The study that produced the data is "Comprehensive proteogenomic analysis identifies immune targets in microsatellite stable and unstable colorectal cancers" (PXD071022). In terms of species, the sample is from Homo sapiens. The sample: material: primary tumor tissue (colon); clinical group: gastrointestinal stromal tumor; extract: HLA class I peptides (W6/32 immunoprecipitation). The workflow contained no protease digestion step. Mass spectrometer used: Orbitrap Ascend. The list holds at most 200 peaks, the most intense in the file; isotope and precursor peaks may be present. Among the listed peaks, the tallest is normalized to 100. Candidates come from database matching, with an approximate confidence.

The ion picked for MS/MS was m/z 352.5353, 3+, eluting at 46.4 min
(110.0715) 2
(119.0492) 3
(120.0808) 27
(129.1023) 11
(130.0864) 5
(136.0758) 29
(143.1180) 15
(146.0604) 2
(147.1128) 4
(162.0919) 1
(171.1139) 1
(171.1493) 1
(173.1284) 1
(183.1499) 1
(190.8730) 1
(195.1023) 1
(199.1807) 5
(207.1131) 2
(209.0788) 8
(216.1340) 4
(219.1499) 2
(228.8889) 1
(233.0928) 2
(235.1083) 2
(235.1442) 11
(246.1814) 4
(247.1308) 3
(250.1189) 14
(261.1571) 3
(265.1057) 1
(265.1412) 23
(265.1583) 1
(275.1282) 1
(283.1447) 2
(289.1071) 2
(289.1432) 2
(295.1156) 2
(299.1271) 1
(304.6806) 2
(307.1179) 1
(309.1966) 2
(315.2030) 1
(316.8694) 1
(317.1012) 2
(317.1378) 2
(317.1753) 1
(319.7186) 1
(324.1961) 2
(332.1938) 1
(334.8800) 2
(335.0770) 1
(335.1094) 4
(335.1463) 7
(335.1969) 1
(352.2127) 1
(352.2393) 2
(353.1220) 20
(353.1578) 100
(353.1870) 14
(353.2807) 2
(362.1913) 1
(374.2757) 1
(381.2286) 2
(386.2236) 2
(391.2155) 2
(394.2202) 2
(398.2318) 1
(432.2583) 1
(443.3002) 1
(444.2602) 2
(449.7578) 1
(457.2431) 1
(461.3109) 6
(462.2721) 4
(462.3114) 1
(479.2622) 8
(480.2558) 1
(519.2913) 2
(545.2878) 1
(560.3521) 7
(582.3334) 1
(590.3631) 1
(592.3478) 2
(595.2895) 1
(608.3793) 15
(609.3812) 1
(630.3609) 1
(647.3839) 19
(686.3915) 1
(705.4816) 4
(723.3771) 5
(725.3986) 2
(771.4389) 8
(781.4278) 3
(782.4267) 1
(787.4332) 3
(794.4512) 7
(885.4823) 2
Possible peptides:
1) AVNYFSKVK - 0.99
Calculated mass: 1054.5811 Da
Share of listed intensity explained: 28%
From protein: Clathrin heavy chain 1 (CLTC, Q00610)
Taxon: Homo sapiens
Observed mass: 1054.584 Da
Ion assignments: imm. F (120.0808), y1-H2O (129.1023), y1-NH3 (130.0864), imm. Y (136.0758), a2 (143.1180), y1 (147.1128), b2 (171.1139), y2 (246.1814), int SKV (315.2030), y3 (374.2757), y6²⁺ (386.2236), y4-H2O (443.3002), y4 (461.3109), int FSKV (462.2721), y4+i (462.3114), y5-H2O (590.3631), b5 (595.2895), y5 (608.3793), y5+i (609.3812), y6 (771.4389), y7 (885.4823)